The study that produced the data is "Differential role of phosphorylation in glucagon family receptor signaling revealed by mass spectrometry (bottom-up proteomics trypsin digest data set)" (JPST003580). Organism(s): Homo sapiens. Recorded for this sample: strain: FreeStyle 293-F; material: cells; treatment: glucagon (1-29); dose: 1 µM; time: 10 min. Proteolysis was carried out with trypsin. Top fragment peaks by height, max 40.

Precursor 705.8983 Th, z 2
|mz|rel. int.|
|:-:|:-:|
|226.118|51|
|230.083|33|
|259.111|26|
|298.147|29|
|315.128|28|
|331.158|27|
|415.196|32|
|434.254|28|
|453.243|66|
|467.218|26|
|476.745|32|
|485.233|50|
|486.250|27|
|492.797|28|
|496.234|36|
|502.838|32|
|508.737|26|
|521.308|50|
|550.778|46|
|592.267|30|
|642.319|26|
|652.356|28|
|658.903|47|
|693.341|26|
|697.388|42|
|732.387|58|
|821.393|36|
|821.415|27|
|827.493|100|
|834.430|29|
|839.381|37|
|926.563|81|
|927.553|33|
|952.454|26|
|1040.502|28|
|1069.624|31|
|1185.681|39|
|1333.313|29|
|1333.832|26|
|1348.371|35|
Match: PQNLLINTEGAIK
How sure: uncertain, 55%
Alternatives: another sequence or form, uncertain, 45%
What each peak is: y7 = 732.387, y11 = 1185.681, b2 = 226.118, b4 = 453.243, precursor-NH3++ = 697.388